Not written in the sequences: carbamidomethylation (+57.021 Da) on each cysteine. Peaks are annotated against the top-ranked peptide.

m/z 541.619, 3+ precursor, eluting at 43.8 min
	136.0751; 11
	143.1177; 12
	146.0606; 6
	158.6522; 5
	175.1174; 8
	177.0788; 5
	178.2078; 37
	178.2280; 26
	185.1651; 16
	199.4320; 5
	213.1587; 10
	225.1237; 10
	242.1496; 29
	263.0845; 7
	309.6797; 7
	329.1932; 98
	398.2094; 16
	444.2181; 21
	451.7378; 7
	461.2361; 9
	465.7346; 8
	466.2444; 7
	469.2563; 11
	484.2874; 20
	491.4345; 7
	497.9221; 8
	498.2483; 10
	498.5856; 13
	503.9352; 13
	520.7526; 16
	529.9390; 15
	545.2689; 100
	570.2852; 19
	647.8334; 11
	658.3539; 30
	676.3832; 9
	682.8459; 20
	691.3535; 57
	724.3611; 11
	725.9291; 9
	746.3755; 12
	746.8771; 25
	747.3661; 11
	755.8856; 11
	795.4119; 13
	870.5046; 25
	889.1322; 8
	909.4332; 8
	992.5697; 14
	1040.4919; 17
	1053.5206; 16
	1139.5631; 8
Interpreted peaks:
y1 +R	175.1174
y3 +GP	329.1932
y4 +D	444.2181
y5 +T	545.2689
y6 +I	658.3539
y7 +H	795.4119
y7^2	398.2094
y9 +MN	1040.4919
y9^2	520.7526
y10 +V	1139.5631
y10^2	570.2852
y11^2 +K(gg)	691.3535
y11^3	461.2361
b2 +LQ	242.1496
b3 +K(gg)	484.2874
b10^2	647.8334
y11-17^2	682.8459
y12-18^2	746.3755
y12-17^2	746.8771
b2-17	225.1237
int NHIT	466.2444
Sequence: LQK(gg)VMNHITDGPR - confident, 99%
Elemental formula: C68H115N23O21S
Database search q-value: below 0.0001
Measured neutral mass: 1621.835 Da
Stretches of unproven order: L1-Q2, M5-N6, G11-P12

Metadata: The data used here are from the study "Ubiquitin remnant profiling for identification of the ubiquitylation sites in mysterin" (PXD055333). The sample was obtained from Homo sapiens. Recorded for this sample: strain: HEK293T; material: cells; genotype: mysterin RZ finger mutant (H4509A) overexpression; extract: K-ε-GG ubiquitin remnant peptide enrichment. Enzyme used for proteolysis: trypsin. The measurements used Orbitrap Fusion Lumos as the mass spectrometer and HCD for fragmentation.